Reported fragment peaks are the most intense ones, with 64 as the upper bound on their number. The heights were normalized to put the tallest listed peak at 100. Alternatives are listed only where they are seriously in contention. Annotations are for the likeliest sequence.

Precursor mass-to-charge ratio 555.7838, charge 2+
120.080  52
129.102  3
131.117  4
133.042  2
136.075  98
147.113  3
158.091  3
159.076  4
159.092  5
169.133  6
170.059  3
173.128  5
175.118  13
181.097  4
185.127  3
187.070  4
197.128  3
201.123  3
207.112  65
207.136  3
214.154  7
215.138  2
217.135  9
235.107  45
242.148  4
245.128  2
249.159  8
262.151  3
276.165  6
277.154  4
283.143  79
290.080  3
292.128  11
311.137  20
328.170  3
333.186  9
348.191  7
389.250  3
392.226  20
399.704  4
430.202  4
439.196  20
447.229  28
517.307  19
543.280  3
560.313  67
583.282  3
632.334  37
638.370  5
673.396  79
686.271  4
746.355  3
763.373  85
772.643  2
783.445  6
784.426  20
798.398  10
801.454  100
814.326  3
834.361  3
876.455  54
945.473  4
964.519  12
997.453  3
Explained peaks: {"y1 +R": 175.12, "y2 +T": 276.17, "y3 +I": 389.25, "y4 +Q": 517.31, "y5 +D": 632.33, "y6 +M": 763.37, "y7 +I": 876.46, "b2 +AY": 235.11, "b3 +I": 348.19, "y1-NH3": 158.09, "a2": 207.11, "Y immonium": 136.08}
Plausible peptides: {"AYIMDQITR": 0.99}
PTMs: none
Chemical formula: C48H79N13O15S
Error: -0.8 ppm
Share of listed intensity explained: 39%
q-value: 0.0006
Order not fixed by the main ion series: A1-Y2

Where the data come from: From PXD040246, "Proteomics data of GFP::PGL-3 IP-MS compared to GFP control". Sample species: Caenorhabditis elegans. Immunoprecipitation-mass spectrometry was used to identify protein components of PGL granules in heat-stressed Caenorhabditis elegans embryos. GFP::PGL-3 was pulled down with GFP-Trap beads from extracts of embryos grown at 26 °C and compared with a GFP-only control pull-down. The digest was prepared with trypsin. Acquisition: HCD on Orbitrap Exploris 480.